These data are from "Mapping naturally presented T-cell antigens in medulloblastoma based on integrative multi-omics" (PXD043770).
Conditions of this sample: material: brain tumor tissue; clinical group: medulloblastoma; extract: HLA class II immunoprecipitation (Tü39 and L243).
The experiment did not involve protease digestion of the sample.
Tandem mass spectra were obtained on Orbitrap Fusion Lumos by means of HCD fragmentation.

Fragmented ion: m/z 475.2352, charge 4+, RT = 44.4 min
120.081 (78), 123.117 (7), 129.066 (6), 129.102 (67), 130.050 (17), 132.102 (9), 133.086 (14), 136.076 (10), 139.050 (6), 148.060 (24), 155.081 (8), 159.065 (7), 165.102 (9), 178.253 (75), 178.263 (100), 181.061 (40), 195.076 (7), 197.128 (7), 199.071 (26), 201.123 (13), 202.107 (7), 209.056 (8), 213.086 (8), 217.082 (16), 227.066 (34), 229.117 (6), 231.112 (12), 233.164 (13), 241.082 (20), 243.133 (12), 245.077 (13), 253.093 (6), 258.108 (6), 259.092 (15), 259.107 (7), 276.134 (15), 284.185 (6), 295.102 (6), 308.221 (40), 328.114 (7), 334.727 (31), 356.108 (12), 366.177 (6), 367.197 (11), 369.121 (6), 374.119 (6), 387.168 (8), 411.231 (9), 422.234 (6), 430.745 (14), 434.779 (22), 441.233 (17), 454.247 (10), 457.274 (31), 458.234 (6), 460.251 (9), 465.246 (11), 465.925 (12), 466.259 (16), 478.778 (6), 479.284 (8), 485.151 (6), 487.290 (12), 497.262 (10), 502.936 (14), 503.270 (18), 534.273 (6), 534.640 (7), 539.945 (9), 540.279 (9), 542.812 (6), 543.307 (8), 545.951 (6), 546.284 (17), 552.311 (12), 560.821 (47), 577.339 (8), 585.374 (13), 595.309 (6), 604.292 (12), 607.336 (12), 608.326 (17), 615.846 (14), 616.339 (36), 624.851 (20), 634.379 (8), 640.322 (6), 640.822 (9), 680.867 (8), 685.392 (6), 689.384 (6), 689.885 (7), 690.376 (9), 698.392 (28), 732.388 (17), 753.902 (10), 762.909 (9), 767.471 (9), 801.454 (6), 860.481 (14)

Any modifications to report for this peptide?
No, there is none to report.

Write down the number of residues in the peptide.
15 amino acid residues.

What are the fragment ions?
148.06: y1 +E, 604.29: y5, 732.39: y6 +K, 860.48: y7 +K, 430.75: y7++, 487.29: y8++ +I, 560.82: y9++ +F, 624.85: y10++ +Q, 465.93: y11+++ +F, 762.91: y12++ +E, 245.08: b2 +ED, 374.12: b3 +E, 130.05: y1-H2O, 258.11: y2-H2O, 259.09: y2-NH3, 422.23: y7-NH3++, 478.78: y8-NH3++, 552.31: y9-NH3++, 615.85: y10-H2O++, 616.34: y10-NH3++, 689.38: y11-H2O++, 753.90: y12-H2O++, 227.07: b2-H2O, 356.11: b3-H2O, 485.15: b4-H2O, 217.08: a2, 457.27: internal KAKE, 120.08: Imm-F, 466.26: y11+++ iso1, 689.89: y11-H2O++ iso1

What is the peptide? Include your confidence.
EDEEFQFIKKAKEQE
Posterior probability: 99%

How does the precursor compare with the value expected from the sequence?
Theoretical m/z 475.2349; mass error +0.6 ppm.

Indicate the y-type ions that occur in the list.
y1, y5, y6, y7, y8, y9, y10, y11 and y12.

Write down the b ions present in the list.
b2 and b3.